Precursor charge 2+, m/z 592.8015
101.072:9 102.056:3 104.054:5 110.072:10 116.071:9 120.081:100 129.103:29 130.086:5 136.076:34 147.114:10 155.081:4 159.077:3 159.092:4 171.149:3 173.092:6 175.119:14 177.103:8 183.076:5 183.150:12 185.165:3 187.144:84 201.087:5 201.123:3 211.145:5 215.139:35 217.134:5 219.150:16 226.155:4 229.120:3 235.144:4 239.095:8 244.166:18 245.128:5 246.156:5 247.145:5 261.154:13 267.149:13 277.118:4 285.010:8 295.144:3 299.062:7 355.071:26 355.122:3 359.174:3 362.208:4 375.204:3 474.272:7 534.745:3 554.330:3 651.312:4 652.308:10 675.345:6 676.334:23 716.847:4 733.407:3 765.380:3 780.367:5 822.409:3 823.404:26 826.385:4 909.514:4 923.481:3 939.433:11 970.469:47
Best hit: TLFFSDVQ[+0.9840]AR
Estimated confidence: almost certain
PTMs: deamidation on Q8 | Error: +0.9 ppm | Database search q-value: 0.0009 | Precursor neutral mass: 1183.588 Da
Fragment assignments: 120.081 F immonium; 173.092 internal Q[+0.9840]A-CO; 175.119 y(1)+; 187.144 a(2)+; 201.087 internal Q[+0.9840]A; 201.123 internal VQ[+0.9840]-CO; 215.139 b(2)+; 229.120 internal VQ[+0.9840]; 246.156 y(2)+; 267.149 internal FF-CO; 295.144 internal FF; 362.208 b(3)+; 375.204 y(3)+; 474.272 y(4)+; 676.334 y(6)+; 823.404 y(7)+; 939.433 b(8)+; 970.469 y(8)+

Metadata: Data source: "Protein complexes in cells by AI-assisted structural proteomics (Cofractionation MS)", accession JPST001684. The sample material stems from Bacillus subtilis subsp. subtilis str. 168. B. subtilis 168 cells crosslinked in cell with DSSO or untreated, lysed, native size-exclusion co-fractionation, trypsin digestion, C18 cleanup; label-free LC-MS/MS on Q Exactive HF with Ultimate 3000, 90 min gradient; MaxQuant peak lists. The sample: strain: 168. Digestion was done with trypsin.